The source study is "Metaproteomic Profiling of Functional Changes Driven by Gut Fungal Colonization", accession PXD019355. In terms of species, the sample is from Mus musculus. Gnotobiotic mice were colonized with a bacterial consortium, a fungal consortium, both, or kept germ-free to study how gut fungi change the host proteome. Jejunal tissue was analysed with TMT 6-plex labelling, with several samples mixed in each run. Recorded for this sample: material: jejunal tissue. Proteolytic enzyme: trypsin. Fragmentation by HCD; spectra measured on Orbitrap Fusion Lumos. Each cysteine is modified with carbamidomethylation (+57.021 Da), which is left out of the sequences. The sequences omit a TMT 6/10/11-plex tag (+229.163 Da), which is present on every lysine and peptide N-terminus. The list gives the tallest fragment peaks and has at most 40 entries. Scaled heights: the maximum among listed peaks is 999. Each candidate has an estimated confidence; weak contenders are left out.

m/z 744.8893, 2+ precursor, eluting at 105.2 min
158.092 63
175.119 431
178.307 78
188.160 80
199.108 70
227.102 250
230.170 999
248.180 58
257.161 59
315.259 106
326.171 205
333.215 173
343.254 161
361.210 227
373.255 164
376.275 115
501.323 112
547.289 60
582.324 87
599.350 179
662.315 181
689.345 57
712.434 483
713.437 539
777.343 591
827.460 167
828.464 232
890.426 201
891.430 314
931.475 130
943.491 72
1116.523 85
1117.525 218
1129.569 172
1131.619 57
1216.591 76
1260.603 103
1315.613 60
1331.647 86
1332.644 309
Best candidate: MWDDLPEVVR, probability 99%
Formula: C64[13C]4H106N15[15N]O19S
Calculated monoisotopic mass: 1487.7645 Da
Error: -0.3 ppm
Matched intensity: 60%
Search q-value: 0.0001
Source protein: D-beta-hydroxybutyrate dehydrogenase, mitochondrial (Bdh1, Q80XN0)
Residues: 260-269
Peak assignments: 230.170 = cleaved tag, 777.343 = b4, 712.434 = y6, 175.119 = y1, 227.102 = internal PE, 361.210 = b1, 326.171 = internal DLP, 890.426 = b5, 662.315 = b3, 599.350 = y5, 333.215 = a1, 827.460 = y7, 373.255 = y3, 582.324 = y5-NH3, 1116.523 = b7, 199.108 = internal PE-CO, 158.092 = y1-NH3, 547.289 = b2, 257.161 = y2-NH3